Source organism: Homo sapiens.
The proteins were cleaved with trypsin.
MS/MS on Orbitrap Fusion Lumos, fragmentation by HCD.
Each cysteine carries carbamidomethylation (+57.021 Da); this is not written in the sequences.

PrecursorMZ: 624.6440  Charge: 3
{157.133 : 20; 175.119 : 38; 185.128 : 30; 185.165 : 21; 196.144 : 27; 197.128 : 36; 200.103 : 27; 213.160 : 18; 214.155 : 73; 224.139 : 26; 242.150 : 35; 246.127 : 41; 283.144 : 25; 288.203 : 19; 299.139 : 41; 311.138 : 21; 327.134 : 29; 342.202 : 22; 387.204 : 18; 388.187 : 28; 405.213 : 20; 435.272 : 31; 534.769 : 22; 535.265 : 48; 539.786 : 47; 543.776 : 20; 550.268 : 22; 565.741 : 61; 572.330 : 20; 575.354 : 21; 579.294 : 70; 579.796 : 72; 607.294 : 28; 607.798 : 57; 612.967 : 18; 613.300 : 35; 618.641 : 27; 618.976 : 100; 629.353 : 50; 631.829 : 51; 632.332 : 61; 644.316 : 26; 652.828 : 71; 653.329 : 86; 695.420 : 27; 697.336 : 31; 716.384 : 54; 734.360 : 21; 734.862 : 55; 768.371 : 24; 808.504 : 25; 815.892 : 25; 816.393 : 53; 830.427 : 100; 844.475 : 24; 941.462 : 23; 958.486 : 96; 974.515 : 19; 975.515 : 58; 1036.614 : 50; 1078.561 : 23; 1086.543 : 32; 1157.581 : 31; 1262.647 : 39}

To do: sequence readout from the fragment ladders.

The precursor at m/z 624.6440, charge 3+, has a neutral mass of 1870.910 Da.

Start at 19.018 (water plus a proton) and follow the y series from the C-terminus:
y1 175.119: +156.101 = R
y2 288.203: +113.084 = L/I
y3 435.272: +147.069 = F
y4 572.330: +137.058 = H
y5 629.353: +57.023 = G
y6 716.384: +87.031 = S
y7 830.427: +114.043 = N
y8 958.486: +128.059 = Q
y9 1086.543: +128.057 = Q
y10 1157.581: +71.038 = A
From: last y ion; to: whole peptide (MH+); difference: 714.34 = an open gap

b ladder from the N-terminus, baseline proton = 1.007:
b2 242.150: +241.143 = possibly L/I + Q (order not shown)
b3 405.213: +163.063 = Y

From b 405.213, y 1157.581 and the neutral mass: 310.13 = possibly F + Y (order not shown)

Sequence with mass gaps: {241.143}Y{310.13}AQQNSGHFLR. Each L may be isoleucine.

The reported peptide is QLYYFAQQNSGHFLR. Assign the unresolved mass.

- QL: calculated 241.143, observed 241.143
- YF: calculated 310.132, observed 310.13
Peptide mass: 1870.911 Da (calculated).

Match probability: 99%
Ions assigned:
  175.119 y1+
  288.203 y2+
  435.272 y3+
  572.330 y4+
  629.353 y5+
  716.384 y6+
  830.427 y7+
  958.486 y8+
  1086.543 y9+
  543.776 y9++
  1157.581 y10+
  579.294 y10++
  652.828 y11++
  734.360 y12++
  815.892 y13++
  242.150 b2+
  405.213 b3+
  941.462 y8-NH3+
  534.769 y9-H2O++
  535.265 y9-NH3++
  644.316 y11-NH3++
  224.139 b2-H2O+
  387.204 b3-H2O+
  388.187 b3-NH3+
  550.268 b4-H2O+
  697.336 b5-H2O+
  768.371 b6-H2O+
  214.155 a2+
  618.641 precursor-H2O+++
  200.103 AQ internal
  283.144 YF-CO internal
  299.139 YY-CO internal
  311.138 YF internal
  327.134 YY internal
  579.796 y10++ M+1
  653.329 y11++ M+1